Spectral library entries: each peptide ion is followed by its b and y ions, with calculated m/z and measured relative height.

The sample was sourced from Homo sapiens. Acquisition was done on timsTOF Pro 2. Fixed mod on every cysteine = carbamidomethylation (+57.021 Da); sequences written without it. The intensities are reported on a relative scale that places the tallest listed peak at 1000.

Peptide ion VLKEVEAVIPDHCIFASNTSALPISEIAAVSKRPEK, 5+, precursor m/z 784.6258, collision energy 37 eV
x=213.160 y=348 "b2+" | x=373.208 y=483 "y3+" | x=434.761 y=438 "b8++"
x=470.297 y=641 "b4+" | x=529.309 y=405 "y4+" | x=549.835 y=124 "y10++"
x=569.366 y=236 "b5+" | x=614.356 y=124 "y11++" | x=657.404 y=483 "y5+"
x=657.872 y=528 "y12++" | x=714.414 y=708 "y13++" | x=744.436 y=270 "y6+"
x=745.887 y=259 "b13++" | x=762.941 y=1000 "y14++" | x=769.445 y=461 "b7+"
x=802.429 y=540 "b14++" | x=819.483 y=303 "y15++" | x=855.001 y=551 "y16++"
x=868.514 y=607 "b8+" | x=875.963 y=730 "b15++" | x=898.517 y=449 "y17++"
x=911.482 y=809 "b16++" | x=914.542 y=315 "y8+" | x=949.041 y=506 "y18++"
x=954.998 y=135 "b17++" | x=981.598 y=112 "b9+" | x=985.579 y=494 "y9+"
x=1006.063 y=281 "y19++" | x=1012.019 y=270 "b18++" | x=1062.543 y=629 "b19++"
x=1098.663 y=247 "y10+" | x=1227.706 y=225 "y11+" | x=1314.738 y=270 "y12+"
x=1330.737 y=483 "b12+"

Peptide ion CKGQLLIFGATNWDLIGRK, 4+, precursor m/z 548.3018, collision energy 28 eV
x=346.154 y=975 "b3+" | x=360.235 y=696 "y3+" | x=407.236 y=633 "b7++"
x=473.319 y=354 "y4+" | x=474.213 y=595 "b4+" | x=501.280 y=152 "y8++"
x=551.804 y=1000 "y9++" | x=586.404 y=127 "y5+" | x=587.297 y=874 "b5+"
x=587.322 y=494 "y10++" | x=615.833 y=304 "y11++" | x=689.367 y=253 "y12++"
x=700.381 y=557 "b6+" | x=701.430 y=633 "y6+" | x=813.465 y=658 "b7+"
x=887.510 y=367 "y7+" | x=1001.553 y=279 "y8+" | x=1022.543 y=734 "b18++"
x=1102.600 y=291 "y9+" | x=1173.637 y=127 "y10+" | x=1230.659 y=279 "y11+"

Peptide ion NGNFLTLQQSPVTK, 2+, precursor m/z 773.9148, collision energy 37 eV
x=248.160 y=127 "y2+" | x=286.115 y=671 "b3+" | x=347.229 y=127 "y3+"
x=433.183 y=519 "b4+" | x=444.282 y=874 "y4+" | x=531.314 y=1000 "y5+"
x=546.267 y=595 "b5+" | x=659.372 y=152 "y6+" | x=787.431 y=684 "y7+"
x=888.457 y=468 "b8+" | x=900.515 y=633 "y8+" | x=1001.563 y=759 "y9+"
x=1016.516 y=405 "b9+" | x=1103.548 y=279 "b10+" | x=1114.647 y=279 "y10+"
x=1261.715 y=316 "y11+"